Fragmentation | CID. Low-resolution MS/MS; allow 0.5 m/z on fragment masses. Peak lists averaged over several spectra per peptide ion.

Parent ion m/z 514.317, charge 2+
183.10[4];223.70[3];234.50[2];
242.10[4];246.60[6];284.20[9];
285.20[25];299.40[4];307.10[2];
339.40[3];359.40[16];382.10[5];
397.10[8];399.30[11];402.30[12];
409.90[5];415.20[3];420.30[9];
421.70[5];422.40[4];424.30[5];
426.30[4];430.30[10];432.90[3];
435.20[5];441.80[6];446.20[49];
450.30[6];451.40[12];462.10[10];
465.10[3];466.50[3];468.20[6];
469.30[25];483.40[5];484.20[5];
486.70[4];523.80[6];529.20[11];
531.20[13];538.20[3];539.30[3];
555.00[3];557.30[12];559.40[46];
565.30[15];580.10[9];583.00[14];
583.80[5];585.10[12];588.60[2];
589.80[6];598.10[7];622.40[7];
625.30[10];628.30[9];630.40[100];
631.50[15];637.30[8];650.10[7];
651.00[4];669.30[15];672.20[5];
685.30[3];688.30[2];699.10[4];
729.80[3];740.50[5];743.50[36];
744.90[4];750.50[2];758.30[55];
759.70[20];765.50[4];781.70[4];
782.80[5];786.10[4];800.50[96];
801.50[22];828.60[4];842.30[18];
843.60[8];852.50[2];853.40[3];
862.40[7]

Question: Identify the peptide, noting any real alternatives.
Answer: NLGLALSLAR [very strong, 99%]

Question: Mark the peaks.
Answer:
ion	m/z
b3	285.20
y3	359.40
y4	446.20
b5	469.30
y5	559.40
b6-17	565.30
y6	630.40
y6 iso1	631.50
b7	669.30
y7	743.50
b8-17	765.50
y8	800.50
y8 iso1	801.50

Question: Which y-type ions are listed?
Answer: y3, y4, y5, y6, y7 and y8.

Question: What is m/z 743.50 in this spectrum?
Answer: The signal at m/z 743.50 is annotated y7: the last 7 residues (LALSLAR), charge 1+.

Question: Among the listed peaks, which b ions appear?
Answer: b3, b5 and b7.

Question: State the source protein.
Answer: Iron(3+)-hydroxamate import system permease protein FhuB (fhuB, P06972), residues 224 to 233.